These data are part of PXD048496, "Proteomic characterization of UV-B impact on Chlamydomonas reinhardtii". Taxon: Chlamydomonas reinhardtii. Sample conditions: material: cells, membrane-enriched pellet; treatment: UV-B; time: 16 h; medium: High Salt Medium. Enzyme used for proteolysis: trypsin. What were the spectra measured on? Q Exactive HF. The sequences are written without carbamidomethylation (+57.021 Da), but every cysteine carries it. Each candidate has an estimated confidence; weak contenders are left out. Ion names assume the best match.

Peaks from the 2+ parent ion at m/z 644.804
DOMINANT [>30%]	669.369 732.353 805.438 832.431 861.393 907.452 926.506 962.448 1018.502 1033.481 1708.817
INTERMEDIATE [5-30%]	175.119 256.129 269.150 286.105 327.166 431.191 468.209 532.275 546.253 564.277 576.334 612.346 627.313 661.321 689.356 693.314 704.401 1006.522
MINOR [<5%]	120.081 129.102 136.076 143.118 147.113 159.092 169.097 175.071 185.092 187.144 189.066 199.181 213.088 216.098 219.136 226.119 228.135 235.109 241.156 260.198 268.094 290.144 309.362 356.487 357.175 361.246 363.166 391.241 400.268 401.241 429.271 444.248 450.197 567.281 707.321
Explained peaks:
- y1 +R, 175.12
- y2 +D, 290.14
- y4 +LE, 532.28
- y5 +E, 661.32
- y6 +A, 732.35
- y7 +E, 861.39
- y8 +T, 962.45
- y9 +A, 1033.48
- b2 +[Formyl]-VG, 185.09
- b3 +A, 256.13
- b4 +A, 327.17
- a3, 228.14
Candidate sequences:
1. [Formyl]-VGAATEAELEDR, 85%
Share of listed intensity explained: 29% | Backbone bonds with an ion: 9 of 11 | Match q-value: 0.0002 | Residues the ladder does not order: V1-G2, L9-E10